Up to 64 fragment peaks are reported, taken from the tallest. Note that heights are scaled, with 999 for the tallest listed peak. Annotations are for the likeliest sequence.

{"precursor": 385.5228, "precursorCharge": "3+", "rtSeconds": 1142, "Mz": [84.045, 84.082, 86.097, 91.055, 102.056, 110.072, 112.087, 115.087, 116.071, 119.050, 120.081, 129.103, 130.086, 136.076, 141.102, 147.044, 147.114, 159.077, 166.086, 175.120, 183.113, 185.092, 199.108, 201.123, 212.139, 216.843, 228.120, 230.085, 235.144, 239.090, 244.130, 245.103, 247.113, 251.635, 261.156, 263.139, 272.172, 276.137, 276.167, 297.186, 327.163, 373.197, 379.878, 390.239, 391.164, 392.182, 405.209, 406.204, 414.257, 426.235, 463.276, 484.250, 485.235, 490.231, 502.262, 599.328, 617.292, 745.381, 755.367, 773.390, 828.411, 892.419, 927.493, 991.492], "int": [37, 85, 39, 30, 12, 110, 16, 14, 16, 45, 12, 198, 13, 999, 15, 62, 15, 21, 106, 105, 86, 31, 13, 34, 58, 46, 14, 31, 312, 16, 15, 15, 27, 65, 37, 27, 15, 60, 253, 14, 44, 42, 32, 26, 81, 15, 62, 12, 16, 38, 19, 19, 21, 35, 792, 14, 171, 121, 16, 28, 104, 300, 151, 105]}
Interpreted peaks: 175.120 is y(1) +R; 276.167 is y(2) +T; 405.209 is y(3) +E; 502.262 is y(4) +P; 251.635 is y(4)(2+); 617.292 is y(5) +D; 745.381 is y(6) +K; 373.197 is y(6)(2+); 892.419 is y(7) +M(+15.99); 991.492 is y(8) +V; 263.139 is b(2) +YV; 484.250 is y(4)-H2O; 485.235 is y(4)-NH3; 927.493 is y(8)-CH4SO; 235.144 is a(2); 244.130 is internal KD; 247.113 is internal VM(+15.99); 276.137 is internal M(+15.99)K; 391.164 is internal M(+15.99)KD; 490.231 is internal VM(+15.99)KD; 84.045 is imm(E-H2O); 84.082 is imm(K-NH3); 102.056 is imm(E); 112.087 is imm(R-NH3); 136.076 is imm(Y)
Best match: YVM(+15.99)KDPETR
Chance of being right: 99%
Modified residues: oxidation on M3
Elemental formula: C49H79N13O17S
Calculated monoisotopic mass: 1153.5438 Da
Mass error: +2.4 ppm
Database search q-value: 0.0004
Species: Homo sapiens

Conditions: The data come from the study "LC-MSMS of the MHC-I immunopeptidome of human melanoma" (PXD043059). Sampled organism(s): Homo sapiens. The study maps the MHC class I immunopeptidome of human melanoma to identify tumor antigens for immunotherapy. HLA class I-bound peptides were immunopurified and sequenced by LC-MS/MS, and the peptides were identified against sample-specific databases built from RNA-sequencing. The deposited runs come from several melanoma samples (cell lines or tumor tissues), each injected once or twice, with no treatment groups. Experimental condition: extract: MHC class I immunoprecipitated peptides. Measurement was carried out with no protease digestion. MS used: orbitrap.